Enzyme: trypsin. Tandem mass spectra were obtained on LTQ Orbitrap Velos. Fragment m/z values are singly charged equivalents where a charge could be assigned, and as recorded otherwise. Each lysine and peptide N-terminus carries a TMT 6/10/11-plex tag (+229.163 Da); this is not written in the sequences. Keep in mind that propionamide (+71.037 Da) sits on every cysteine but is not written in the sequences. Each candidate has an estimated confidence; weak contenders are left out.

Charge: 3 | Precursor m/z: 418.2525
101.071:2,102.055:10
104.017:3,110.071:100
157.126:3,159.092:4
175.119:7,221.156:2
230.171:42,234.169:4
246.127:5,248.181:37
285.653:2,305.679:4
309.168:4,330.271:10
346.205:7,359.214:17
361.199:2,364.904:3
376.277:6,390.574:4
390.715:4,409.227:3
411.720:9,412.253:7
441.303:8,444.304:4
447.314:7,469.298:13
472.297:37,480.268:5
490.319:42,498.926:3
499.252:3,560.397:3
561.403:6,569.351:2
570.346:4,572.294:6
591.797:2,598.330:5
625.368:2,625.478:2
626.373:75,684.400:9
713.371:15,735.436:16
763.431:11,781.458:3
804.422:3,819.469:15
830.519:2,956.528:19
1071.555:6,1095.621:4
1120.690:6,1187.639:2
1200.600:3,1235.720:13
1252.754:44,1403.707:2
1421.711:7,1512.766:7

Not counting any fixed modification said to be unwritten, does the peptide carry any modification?
No, there is none to report.

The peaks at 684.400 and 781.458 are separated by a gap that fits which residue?
The spacing comes out at 97.058. That corresponds to proline (P), residue mass 97.053.

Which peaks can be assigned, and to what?
y2: 490.319
y4: 684.400
y5: 781.458
b1: 359.214
b2: 472.297
b3: 569.351
b4: 626.373
b5: 763.431
b6: 1120.690
y3-17^2: 305.679
a2: 444.304
a5: 735.436
precursor-18^3: 412.253
immonium E: 102.055
immonium H: 110.071
cleaved tag: 230.171

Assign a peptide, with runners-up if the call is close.
ELPGHKN
Confidence: 0.98